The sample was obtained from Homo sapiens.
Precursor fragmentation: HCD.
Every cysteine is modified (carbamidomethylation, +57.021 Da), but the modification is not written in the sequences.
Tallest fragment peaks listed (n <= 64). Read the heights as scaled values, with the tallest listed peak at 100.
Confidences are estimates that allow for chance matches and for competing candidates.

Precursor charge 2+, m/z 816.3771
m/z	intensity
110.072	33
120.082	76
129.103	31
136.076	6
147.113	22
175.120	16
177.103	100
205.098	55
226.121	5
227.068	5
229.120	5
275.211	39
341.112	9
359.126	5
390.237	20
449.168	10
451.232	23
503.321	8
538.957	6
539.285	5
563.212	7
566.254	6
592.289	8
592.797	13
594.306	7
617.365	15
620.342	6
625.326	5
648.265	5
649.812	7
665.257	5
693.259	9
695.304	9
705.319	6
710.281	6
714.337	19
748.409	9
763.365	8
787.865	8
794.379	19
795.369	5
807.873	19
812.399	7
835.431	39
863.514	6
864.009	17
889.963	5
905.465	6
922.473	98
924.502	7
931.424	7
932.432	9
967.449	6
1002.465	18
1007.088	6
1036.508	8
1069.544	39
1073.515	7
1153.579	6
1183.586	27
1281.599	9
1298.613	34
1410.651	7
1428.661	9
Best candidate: GFEDNFSSMNLDKK, firm
PTMs: none; Chemical formula: C70H106N18O25S; Calculated monoisotopic mass: 1630.7297 Da; Bonds covered: 13 of 13; Species: Homo sapiens; Measured neutral mass: 1630.740 Da; Order taken from the database: none
Peak identities: {"177.103": "a2", "922.473": "y8", "120.082": "F immonium", "205.098": "b2", "835.431": "y7", "1069.544": "y9", "275.211": "y2", "1298.613": "y11", "129.103": "y1-H2O", "1183.586": "y10", "147.113": "y1", "390.237": "y3", "714.337": "y12^2", "807.873": "prec-NH3^2", "617.365": "y5", "449.168": "b4", "1281.599": "y11-NH3", "693.259": "b6-NH3", "748.409": "y6", "592.289": "y10^2", "787.865": "y13^2", "503.321": "y4", "563.212": "b5", "649.812": "y11^2", "705.319": "y12-H2O^2", "710.281": "b6", "229.120": "int LD"}